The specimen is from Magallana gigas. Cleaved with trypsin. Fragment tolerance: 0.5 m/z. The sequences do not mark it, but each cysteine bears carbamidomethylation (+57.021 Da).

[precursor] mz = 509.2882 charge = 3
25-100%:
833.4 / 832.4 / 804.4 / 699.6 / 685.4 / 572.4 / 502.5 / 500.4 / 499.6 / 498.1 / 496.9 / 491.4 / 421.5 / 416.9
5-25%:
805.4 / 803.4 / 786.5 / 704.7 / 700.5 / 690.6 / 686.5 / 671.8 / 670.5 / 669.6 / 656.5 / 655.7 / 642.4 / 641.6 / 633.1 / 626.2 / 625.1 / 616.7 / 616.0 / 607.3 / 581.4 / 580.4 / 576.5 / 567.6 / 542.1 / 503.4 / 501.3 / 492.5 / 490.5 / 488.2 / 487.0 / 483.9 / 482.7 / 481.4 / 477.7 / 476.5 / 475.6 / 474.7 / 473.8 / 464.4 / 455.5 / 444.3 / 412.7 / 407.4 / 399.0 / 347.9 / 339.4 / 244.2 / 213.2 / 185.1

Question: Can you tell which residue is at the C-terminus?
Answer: Lysine, K.

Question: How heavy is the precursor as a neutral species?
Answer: The neutral mass is 1524.843 Da, from (m/z − 1.00728) × 3.

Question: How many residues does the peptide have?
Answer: Peptide length = 13 residues.

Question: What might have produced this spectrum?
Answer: KSNIHNFIQSLPK [secure]

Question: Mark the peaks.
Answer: 244.2 = y2+ | 444.3 = y4+ | 572.4 = y5+ | 685.4 = y6+ | 832.4 = y7+ | 416.9 = y7++ | 473.8 = y8++ | 699.6 = y12++ | 580.4 = b5+ | 347.9 = b6++ | 421.5 = b7++ | 477.7 = b8++ | 542.1 = b9++ or y9++ | 686.5 = y6+ M+1 | 833.4 = y7+ M+1

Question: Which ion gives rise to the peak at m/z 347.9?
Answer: m/z 347.9, ion b6++, the first 6 residues (KSNIHN), charge 2+.